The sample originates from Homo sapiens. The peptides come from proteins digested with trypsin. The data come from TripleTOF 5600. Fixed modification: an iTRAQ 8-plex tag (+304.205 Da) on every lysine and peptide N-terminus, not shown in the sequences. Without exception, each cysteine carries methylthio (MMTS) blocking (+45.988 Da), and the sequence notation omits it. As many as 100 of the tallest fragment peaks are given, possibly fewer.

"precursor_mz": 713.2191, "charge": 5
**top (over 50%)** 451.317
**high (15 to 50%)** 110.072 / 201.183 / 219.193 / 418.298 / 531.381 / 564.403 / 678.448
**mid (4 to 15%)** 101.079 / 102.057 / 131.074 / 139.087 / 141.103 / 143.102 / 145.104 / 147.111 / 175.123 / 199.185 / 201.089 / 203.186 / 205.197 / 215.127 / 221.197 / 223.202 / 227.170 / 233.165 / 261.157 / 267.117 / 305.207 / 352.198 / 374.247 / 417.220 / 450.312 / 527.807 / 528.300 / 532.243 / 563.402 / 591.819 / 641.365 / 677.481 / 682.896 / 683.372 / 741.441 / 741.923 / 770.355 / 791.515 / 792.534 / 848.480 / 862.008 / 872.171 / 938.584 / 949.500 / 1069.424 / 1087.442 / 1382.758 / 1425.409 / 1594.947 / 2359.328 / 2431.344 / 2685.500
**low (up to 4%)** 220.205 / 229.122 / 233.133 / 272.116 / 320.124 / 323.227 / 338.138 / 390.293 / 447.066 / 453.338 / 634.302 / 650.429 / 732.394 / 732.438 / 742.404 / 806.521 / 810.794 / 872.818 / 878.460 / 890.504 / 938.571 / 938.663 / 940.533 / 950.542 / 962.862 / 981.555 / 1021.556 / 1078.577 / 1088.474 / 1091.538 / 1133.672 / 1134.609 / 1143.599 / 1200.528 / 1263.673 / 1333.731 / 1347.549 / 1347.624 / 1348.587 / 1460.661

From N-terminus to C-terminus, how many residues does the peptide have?
It has 26 residues.

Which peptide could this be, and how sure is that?
SKDDQVTVIGAGVTLHEALAAAELLK
Posterior probability: 99%

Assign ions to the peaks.
mz,ion
451.317,y1
564.403,y2
110.072,immonium H
677.481,y3
527.807,b4^2
682.896,b7-18^2
1594.947,b9
2359.328,b17
848.480,b19^3
1382.758,b7
872.171,b20^3
641.365,b6^2
2685.500,b21
352.198,TLH internal
862.008,b11^2
683.372,b7-17^2
810.794,b18^3
890.504,b12^2
806.521,y4
981.555,b14-18^2

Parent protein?
Transketolase (TKT, P29401), residues 498 to 523.

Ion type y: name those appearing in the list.
y1, y2, y3 and y4.